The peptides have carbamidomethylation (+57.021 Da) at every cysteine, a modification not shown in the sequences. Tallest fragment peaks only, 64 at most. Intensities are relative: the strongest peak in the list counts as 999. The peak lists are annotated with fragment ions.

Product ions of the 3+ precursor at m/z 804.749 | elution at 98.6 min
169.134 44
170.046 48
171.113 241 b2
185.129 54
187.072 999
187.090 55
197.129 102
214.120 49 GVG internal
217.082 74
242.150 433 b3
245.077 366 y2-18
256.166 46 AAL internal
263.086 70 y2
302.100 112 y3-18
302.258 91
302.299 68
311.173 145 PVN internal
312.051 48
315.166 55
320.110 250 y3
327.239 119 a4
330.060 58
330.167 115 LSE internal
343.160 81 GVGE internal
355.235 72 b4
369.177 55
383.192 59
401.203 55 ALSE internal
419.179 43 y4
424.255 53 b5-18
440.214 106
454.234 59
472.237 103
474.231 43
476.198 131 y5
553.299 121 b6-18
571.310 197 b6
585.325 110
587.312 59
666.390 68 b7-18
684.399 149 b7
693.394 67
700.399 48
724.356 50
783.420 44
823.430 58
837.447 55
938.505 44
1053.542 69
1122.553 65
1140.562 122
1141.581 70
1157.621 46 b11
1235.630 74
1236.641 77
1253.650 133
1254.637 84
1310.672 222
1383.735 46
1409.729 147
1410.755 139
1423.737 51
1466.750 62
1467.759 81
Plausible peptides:
- VAALSELPVNYILTHDSIGVGED [strong, 90%]
Monoisotopic mass: 2411.2220 Da
Explained intensity: 42%
Backbone bonds with an ion: 10 of 22
Taxon: Ectocarpus siliculosus
Measured neutral mass: 2411.225 Da
Order not shown by the fragments: V1-A2, S5-E6, P8-Y11, I12-I18, E22-D23

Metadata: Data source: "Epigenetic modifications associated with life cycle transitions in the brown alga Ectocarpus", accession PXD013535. Origin (species): Ectocarpus siliculosus. Recorded for this sample: strain: Ec32; material: histones from isolated nuclei; extract: acid-extracted histones, SDS-PAGE gel band, protease digest. For digestion, trypsin was used. Spectra were acquired by HCD fragmentation; the instrument was Q Exactive HF-X.